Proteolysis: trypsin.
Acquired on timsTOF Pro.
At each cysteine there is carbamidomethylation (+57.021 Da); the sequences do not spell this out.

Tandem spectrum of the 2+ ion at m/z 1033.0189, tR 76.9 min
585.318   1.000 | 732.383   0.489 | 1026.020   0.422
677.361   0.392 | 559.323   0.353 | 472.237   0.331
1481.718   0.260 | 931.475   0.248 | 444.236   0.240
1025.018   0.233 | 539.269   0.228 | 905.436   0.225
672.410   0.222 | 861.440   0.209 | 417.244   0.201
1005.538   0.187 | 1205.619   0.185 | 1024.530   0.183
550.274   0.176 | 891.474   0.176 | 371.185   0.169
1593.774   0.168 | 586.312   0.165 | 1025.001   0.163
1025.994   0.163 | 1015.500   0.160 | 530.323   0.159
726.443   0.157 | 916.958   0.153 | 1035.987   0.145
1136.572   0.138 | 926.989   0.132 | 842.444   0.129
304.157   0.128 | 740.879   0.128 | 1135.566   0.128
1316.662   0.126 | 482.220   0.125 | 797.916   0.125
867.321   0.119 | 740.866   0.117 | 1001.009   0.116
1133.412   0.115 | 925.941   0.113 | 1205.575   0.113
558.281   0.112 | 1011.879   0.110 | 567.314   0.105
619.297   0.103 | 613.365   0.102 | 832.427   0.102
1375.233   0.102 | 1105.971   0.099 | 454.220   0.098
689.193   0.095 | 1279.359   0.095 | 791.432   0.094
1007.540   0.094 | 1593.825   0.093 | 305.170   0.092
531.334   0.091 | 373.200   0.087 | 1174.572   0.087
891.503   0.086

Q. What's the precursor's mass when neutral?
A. Using (m/z − 1.00728) × 2, the mass is 2064.023 Da.

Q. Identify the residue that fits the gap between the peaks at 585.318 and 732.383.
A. A residue mass of 147.068, that of phenylalanine (F), matches the observed gap of 147.065.

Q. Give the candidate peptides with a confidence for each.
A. TLQEIFQAENTIM[Oxidation]LLER (0.99)

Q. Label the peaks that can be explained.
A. 304.157: y2, 417.244: y3, 530.323: y4, 677.361: y5, 891.503: y7, 1005.538: y8, 1205.619: y10, 740.879: y12(2+), 1593.825: y13, 472.237: b4, 585.318: b5, 732.383: b6, 931.475: b8, 1174.572: b10, 613.365: y5-64, 726.443: y6-64, 1316.662: y11-17, 916.958: y15-18(2+), 567.314: b5-18, 842.444: b7-18, 1024.530: precursor-17(2+)